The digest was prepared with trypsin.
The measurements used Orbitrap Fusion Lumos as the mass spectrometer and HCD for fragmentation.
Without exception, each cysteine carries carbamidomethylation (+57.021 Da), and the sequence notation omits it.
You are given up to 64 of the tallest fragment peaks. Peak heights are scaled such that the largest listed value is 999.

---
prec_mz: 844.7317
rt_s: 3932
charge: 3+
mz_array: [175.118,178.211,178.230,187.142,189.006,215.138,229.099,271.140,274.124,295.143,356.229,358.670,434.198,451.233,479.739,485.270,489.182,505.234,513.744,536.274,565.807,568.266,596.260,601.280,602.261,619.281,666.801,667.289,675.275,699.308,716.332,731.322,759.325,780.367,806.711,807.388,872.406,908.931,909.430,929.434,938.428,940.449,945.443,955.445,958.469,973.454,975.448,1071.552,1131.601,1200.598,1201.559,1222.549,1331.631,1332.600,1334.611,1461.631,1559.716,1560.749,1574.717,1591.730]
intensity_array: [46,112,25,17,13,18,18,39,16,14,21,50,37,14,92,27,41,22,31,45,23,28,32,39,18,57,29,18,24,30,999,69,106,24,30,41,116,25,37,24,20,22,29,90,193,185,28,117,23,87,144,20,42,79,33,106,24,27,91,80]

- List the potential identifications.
  1. ICANHYITPMMELK(gg)PNAGSDR (high)

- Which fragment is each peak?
  175.118 = y1+; 434.198 = y4+; 505.234 = y5+; 619.281 = y6+; 716.332 = y7+; 358.670 = y7++; 958.469 = y8+; 479.739 = y8++; 1071.552 = y9+; 536.274 = y9++; 1200.598 = y10+; 1331.631 = y11+; 1559.716 = y13+; 780.367 = y13++; 274.124 = b2+; 596.260 = b5+; 759.325 = b6+; 872.406 = b7+; 973.454 = b8+; 1201.559 = b10+; 601.280 = b10++; 1332.600 = b11+; 666.801 = b11++; 1461.631 = b12+; 731.322 = b12++; 1574.717 = b13+; 908.931 = b14++; 602.261 = y6-NH3+; 699.308 = y7-NH3+; 940.449 = y8-H2O+; 955.445 = b8-H2O+; 568.266 = a5+; 187.142 = int IT-CO; 215.138 = int IT; 229.099 = int PM; 356.229 = int LK(gg); 485.270 = int ELK(gg); 489.182 = int PMME; 909.430 = b14++ 13C

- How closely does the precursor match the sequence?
  The error is +0.5 ppm relative to the theoretical m/z of 844.7313.